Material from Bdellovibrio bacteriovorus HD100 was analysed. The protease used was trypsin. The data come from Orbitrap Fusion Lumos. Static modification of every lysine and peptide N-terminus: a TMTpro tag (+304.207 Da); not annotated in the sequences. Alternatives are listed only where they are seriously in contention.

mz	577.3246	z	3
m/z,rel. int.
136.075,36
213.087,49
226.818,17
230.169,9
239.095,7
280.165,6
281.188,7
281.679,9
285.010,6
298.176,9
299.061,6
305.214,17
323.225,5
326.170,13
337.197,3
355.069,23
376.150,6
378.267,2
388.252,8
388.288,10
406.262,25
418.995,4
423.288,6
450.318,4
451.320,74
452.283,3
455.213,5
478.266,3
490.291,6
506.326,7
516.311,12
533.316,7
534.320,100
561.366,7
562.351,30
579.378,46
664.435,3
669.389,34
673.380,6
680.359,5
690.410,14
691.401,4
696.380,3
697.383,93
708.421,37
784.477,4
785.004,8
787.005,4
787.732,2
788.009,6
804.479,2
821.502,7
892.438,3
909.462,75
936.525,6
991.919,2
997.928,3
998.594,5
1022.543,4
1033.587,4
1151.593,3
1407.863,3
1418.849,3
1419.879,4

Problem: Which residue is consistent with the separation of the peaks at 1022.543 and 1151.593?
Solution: A difference of 129.050 is observed; it matches glutamate (E), residue mass 129.043.

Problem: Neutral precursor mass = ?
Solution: Result 1728.952 Da; calc: (m/z − 1.00728) × 3.

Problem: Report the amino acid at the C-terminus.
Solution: Residue: lysine (K).

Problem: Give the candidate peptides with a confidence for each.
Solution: TQYPDIEQK, probability 99%

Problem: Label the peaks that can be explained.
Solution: 136.075 -> Y immonium | 213.087 -> int PD | 281.679 -> y2-NH3++ | 305.214 -> intact tag | 326.170 -> int PDI | 376.150 -> int YPD | 378.267 -> a1 | 406.262 -> b1 | 451.320 -> y1 | 455.213 -> int PDIE | 506.326 -> a2 | 516.311 -> b2-H2O | 534.320 -> b2 | 561.366 -> y2-H2O | 562.351 -> y2-NH3 | 579.378 -> y2 | 669.389 -> a3 | 680.359 -> b3-NH3 | 690.410 -> y3-H2O | 691.401 -> y3-NH3 | 697.383 -> b3 | 708.421 -> y3 | 804.479 -> y4-NH3 | 821.502 -> y4 | 892.438 -> b5-NH3 | 909.462 -> b5 | 936.525 -> y5 | 1022.543 -> b6 | 1033.587 -> y6 | 1151.593 -> b7

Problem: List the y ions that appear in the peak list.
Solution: y1, y2, y3, y4, y5 and y6.

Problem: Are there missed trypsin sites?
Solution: No.

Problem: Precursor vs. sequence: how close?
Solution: By calculation the m/z is 577.3254, which means an error of -1.4 ppm.

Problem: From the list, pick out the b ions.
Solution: b1, b2, b3, b5, b6 and b7.